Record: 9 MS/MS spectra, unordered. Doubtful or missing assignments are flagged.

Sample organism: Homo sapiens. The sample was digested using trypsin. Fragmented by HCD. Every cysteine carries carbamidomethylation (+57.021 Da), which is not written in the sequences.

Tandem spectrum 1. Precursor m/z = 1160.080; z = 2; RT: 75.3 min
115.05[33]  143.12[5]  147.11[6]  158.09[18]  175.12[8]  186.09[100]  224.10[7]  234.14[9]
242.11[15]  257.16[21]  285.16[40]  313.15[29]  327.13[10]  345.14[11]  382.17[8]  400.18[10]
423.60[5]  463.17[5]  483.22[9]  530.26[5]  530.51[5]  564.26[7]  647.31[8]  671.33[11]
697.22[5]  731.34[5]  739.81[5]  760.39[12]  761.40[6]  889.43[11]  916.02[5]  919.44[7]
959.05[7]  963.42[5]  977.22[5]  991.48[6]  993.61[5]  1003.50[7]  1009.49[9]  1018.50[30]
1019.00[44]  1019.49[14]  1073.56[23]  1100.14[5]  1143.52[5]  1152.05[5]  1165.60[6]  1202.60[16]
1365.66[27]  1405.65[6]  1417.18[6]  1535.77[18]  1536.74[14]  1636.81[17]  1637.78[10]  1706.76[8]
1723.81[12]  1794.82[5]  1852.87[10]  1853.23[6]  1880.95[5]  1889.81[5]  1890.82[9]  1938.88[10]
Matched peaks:
y1 147.11
internal PSG-18 224.10
internal PSG 242.11
internal PSGA 313.15
internal PSGAS 400.18
y5 647.31
y6 760.39
y7 889.43
y19-18^2 1009.49
y19^2 1018.50
y19^2 13C 1019.00
y9 1073.56
y10 1202.60
y11 1365.66
y13 1535.77
y14 1636.81
Leading candidate: (+42.01)-AAVPSGASTGIYEALELRDNDK (90%)

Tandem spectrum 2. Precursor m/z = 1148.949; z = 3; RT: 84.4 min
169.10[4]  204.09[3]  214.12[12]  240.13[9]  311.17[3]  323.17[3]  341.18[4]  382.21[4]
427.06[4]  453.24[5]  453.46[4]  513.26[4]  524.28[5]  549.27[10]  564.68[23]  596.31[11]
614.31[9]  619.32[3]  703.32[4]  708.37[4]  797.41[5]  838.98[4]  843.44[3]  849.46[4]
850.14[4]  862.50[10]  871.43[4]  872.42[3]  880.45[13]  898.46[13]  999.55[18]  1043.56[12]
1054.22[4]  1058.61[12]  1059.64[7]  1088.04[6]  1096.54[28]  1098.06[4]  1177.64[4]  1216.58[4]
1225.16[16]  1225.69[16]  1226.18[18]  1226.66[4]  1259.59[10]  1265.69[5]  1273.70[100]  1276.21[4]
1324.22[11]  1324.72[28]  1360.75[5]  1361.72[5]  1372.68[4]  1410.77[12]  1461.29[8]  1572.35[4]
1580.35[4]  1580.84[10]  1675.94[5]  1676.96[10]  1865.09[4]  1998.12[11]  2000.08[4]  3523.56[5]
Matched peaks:
internal AP 169.10
b3 214.12
internal AAP 240.13
internal AAAP 311.17
internal PPQ 323.17
internal PAAT 341.18
b5 382.21
b6 453.24
internal PAATTA 513.26
b7 524.28
internal PPPEGA 549.27
b9-18 708.37
b10 797.41
y8 862.50
b11-18 880.45
b11 898.46
y19^2 999.55
y10 1058.61
y24^2 1225.16
y25^2 1273.70
y26^2 1324.22
y26^2 13C 1324.72
y32^2 1580.35
y32^2 13C 1580.84
y16 1675.94
y19 1998.12
Leading candidate: AAAAPAATTATPPPEGAPPQPGVHNLPVPTLFGTVK isolated at M+1 (90%)

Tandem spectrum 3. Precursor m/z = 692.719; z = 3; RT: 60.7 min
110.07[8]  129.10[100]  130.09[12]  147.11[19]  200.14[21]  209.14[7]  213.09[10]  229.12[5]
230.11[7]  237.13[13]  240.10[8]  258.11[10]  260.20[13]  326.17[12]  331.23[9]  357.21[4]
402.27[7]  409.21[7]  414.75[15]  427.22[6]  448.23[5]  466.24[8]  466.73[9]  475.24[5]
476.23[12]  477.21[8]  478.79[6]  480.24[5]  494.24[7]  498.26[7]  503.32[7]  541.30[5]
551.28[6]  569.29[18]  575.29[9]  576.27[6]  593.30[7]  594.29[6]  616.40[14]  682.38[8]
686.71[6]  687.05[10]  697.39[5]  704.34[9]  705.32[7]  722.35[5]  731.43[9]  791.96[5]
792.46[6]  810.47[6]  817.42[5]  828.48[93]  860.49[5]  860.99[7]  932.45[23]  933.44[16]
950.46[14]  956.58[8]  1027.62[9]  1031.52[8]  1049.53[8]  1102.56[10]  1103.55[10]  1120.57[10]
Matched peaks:
imm. H 110.07
y1-18 129.10
y1-17 130.09
y1 147.11
internal AK 200.14
internal VH-28 209.14
internal PD 213.09
internal Q(+0.98)V 229.12
a2 230.11
internal VH 237.13
b2-18 240.10
b2 258.11
y2 260.20
internal PDL 326.17
y3 331.23
y7-18^2 357.21
y4 402.27
y8^2 414.75
internal PDLT 427.22
b8-18^2 466.73
b4-18 476.23
b4-17 477.21
y9^2 478.79
b4 494.24
internal PDLTA 498.26
y5 503.32
internal PDLTAA 569.29
b5-18 575.29
b5-17 576.27
b5 593.30
y6 616.40
p-18^3 686.71
p-17^3 687.05
b6-18 704.34
b6-17 705.32
b6 722.35
y7 731.43
y15^2 791.96
y15^2 13C 792.46
y8-18 810.47
b7-18 817.42
y8 828.48
y16^2 860.49
y16^2 13C 860.99
b8-18 932.45
b8-17 933.44
b8 950.46
y9 956.58
y10 1027.62
b9-18 1031.52
b9 1049.53
b10-18 1102.56
b10-17 1103.55
b10 1120.57
Leading candidate: QQ(+0.98)VHVELDVAKPDLTAALK (98%)

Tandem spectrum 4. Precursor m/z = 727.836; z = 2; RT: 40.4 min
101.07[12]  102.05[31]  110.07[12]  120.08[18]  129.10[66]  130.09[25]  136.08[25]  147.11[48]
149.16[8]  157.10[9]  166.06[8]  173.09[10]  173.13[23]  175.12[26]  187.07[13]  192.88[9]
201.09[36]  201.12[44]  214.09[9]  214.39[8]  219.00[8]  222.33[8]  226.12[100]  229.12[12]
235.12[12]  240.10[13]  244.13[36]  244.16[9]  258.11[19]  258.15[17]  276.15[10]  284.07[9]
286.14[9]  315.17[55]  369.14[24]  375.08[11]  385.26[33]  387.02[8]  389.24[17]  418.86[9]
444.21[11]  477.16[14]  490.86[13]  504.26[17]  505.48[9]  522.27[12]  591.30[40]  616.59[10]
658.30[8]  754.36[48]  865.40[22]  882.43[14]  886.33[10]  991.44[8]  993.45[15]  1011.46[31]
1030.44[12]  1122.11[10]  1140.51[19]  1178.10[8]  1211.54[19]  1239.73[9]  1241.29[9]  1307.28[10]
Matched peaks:
imm. Q 101.07
imm. E 102.05
y1-18 129.10
y1-17 130.09
imm. Y 136.08
y1 147.11
internal AE-28 173.09
internal AE 201.09
internal DL-28 201.12
b2-18 226.12
internal DL 229.12
internal EQ-18 240.10
b2 244.13
internal EQ 258.11
y2-18 258.15
y2 276.15
b3 315.17
y3 389.24
b4 444.21
y4 504.26
y5 591.30
y6 754.36
y7-17 865.40
y7 882.43
y8-18 993.45
y8 1011.46
y9 1140.51
y10 1211.54
Leading candidate: (+43.01)-SIAEEQYSDLEK (99%)

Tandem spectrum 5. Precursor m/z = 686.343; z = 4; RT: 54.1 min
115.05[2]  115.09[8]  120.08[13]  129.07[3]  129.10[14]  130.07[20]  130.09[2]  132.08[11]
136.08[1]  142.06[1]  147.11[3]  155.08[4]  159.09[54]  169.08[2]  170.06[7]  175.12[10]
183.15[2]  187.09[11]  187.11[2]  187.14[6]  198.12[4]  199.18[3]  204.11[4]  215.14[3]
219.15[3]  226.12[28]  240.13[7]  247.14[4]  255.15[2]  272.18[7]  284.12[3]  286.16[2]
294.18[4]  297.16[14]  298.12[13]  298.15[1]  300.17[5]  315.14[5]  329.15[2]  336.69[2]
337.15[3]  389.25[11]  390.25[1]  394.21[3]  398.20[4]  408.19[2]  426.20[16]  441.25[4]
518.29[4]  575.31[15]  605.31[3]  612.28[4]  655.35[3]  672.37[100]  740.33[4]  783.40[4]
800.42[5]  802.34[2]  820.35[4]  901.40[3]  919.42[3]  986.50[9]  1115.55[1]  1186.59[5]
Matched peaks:
imm. F 120.08
internal PG 155.08
imm. W 159.09
y1 175.12
internal TL-28 187.14
internal PQ-28 198.12
internal TL 215.14
internal PQ 226.12
b2-18 240.13
internal WI-28 272.18
internal PGE 284.12
internal VW 286.16
internal PQA 297.16
internal WI 300.17
internal WQ 315.14
internal QAE 329.15
y6^2 336.69
y3 389.25
internal PQAE 426.20
y4 518.29
y5 575.31
internal PQAEW 612.28
y6 672.37
y7-17 783.40
y7 800.42
b7-18 802.34
b7 820.35
b8-18 901.40
b8 919.42
y8 986.50
y9 1115.55
y10 1186.59
Leading candidate: EKFGDQDVWILPQAEWQPGETLR (99%)

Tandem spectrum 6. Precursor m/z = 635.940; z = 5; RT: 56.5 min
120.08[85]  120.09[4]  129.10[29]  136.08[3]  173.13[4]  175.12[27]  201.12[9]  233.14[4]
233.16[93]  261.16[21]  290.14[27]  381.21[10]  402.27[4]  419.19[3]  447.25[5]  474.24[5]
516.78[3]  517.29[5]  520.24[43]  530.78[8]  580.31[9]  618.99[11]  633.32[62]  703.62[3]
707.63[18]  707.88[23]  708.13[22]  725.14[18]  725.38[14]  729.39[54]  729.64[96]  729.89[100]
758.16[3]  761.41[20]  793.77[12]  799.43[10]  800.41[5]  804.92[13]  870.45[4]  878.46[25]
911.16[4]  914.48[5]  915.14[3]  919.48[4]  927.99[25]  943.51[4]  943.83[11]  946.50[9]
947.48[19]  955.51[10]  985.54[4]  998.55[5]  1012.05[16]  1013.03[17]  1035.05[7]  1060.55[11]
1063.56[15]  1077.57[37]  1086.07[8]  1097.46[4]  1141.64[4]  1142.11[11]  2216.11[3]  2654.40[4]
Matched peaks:
imm. F 120.08
internal IS-28 173.13
y1 175.12
internal IS 201.12
a2 233.16
b2 261.16
y2 290.14
y6^2 381.21
y3 419.19
y4 520.24
b9^2 530.78
y16^3 618.99
y5 633.32
y6 761.41
y14^2 804.92
y15^2 878.46
y16-17^2 919.48
y16^2 927.99
b8-18 955.51
b18^2 1035.05
b9 1060.55
b20^2 1142.11
Leading candidate: FISPQLRMSFIVFSTRGTTLMKLTEDR isolated at M+1 (90%)

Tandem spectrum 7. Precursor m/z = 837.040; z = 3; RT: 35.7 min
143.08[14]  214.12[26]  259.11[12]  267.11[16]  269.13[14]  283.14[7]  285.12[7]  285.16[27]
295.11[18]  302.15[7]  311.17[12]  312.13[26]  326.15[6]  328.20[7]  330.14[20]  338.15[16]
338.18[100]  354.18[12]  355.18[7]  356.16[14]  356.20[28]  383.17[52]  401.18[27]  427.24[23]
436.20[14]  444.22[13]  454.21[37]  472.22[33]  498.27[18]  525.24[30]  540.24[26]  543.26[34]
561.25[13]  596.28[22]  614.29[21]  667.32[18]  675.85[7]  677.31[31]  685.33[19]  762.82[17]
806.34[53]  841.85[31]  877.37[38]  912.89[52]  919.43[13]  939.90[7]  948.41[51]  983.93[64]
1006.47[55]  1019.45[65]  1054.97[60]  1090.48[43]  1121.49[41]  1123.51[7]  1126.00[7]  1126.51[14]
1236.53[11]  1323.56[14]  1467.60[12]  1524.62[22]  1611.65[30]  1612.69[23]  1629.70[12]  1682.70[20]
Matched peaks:
internal AA 143.08
internal AAA 214.12
b4 259.11
internal EH 267.11
internal AAAA 285.16
a5 302.15
b5-18 312.13
b5 330.14
y2 338.18
b6-18 383.17
b6 401.18
a7 444.22
b7-18 454.21
b7 472.22
b8-18 525.24
y4 540.24
b8 543.26
y9^2 561.25
b9-18 596.28
b9 614.29
b10-18 667.32
y5 677.31
b10 685.33
y14^2 762.82
y6 806.34
y16^2 841.85
y17^2 877.37
y18^2 912.89
y7 919.43
y19-17^2 939.90
y19^2 948.41
y20^2 983.93
y8 1006.47
y21^2 1019.45
y22^2 1054.97
y23^2 1090.48
y9 1121.49
y24^2 1126.00
y24^2 13C 1126.51
y10 1236.53
y11 1323.56
y13 1467.60
y14 1524.62
y15 1611.65
y16 1682.70
Leading candidate: GGGSAAAAAAAAASGGSSDN(+0.98)SIEHSDYR (99%)

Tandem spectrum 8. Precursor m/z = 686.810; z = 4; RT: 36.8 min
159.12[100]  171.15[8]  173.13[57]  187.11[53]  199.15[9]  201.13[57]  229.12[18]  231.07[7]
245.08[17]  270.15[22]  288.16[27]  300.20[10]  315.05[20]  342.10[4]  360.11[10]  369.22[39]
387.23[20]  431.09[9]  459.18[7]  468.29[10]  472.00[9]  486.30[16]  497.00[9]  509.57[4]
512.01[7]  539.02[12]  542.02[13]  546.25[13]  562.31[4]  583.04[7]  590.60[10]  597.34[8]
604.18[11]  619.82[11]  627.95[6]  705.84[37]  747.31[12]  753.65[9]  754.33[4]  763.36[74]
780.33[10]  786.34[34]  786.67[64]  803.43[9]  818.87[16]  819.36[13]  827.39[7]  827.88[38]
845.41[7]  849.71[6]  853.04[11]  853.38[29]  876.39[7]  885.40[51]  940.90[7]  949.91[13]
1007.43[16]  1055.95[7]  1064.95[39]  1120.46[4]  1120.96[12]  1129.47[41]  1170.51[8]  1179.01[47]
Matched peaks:
a2 173.13
b2 201.13
y14^3 590.60
y12^2 763.36
y13-18^2 818.87
y13-17^2 819.36
b8-17 827.39
y13^2 827.88
y14-18^2 876.39
y14^2 885.40
y17-18^2 1055.95
y17^2 1064.95
y19-18^2 1170.51
Leading candidate: SLEGTKNNMDENMDESDKRKCSR (60%) / another sequence or form (40%)

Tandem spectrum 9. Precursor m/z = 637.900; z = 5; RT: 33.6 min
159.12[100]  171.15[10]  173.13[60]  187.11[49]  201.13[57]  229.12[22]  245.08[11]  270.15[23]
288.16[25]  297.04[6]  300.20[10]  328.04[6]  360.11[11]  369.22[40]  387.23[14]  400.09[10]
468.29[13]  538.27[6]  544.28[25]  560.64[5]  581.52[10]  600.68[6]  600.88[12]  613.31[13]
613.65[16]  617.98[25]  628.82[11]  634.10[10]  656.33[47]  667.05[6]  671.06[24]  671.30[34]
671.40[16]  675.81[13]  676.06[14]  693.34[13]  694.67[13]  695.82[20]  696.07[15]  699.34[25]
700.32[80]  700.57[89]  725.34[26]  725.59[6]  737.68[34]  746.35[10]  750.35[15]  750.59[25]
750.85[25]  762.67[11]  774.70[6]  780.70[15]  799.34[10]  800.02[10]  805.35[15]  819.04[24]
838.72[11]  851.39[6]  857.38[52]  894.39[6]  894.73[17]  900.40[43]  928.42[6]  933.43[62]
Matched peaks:
y7^3 288.16
y15^3 617.98
y20^3 819.04
y21^3 857.38
Leading candidate: SLEGTKN(+0.98)NMDENMDESDKRKCSRSPKK (20%) / SLEGTKNNMDEN(+0.98)MDESDKRKCSRSPKK (15%) / SLEGTKNN(+0.98)MDENMDESDKRKCSRSPKK (15%) / another sequence or form (50%)
The peaks do not settle the modification site.